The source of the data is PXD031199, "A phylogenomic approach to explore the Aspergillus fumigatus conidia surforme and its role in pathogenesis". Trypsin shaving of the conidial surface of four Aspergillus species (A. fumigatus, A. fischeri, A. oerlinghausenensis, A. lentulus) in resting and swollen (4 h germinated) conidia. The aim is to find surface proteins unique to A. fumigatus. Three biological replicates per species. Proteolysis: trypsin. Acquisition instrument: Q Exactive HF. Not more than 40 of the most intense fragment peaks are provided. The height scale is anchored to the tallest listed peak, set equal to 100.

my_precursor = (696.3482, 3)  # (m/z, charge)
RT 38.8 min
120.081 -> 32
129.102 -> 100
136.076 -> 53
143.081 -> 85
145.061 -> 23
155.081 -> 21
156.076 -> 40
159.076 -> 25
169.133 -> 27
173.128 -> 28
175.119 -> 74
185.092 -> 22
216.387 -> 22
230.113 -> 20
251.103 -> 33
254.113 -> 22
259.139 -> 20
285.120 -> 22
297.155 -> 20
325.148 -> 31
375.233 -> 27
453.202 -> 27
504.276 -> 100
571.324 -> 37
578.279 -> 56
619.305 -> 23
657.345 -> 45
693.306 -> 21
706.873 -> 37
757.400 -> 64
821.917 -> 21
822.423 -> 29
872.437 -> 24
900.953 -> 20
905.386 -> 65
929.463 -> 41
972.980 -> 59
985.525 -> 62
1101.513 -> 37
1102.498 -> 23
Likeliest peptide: AASGGTETVGDRPVAVDEVTR 0.99
Modified residues: none | Molecular formula: C85H143N27O34 | Calculated monoisotopic mass: 2086.0291 Da | Mass error: -3.0 ppm | Share of listed intensity explained: 56% | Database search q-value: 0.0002
Explained peaks:
y4 504.276
b2 143.081
y1 175.119
y14(2+) 757.400
y9 985.525
y19(2+) 972.980
y12(2+) 657.345
y18(2+) 929.463
y10(2+) 571.324
y13(2+) 706.873
y15(2+) iso1 822.423
y3 375.233
AS internal 159.076
y16(2+) 872.437
b12 1102.498
SG internal 145.061
y5 619.305
y15(2+) 821.917
y2-NH3 259.139
y17(2+) 900.953
b3 230.113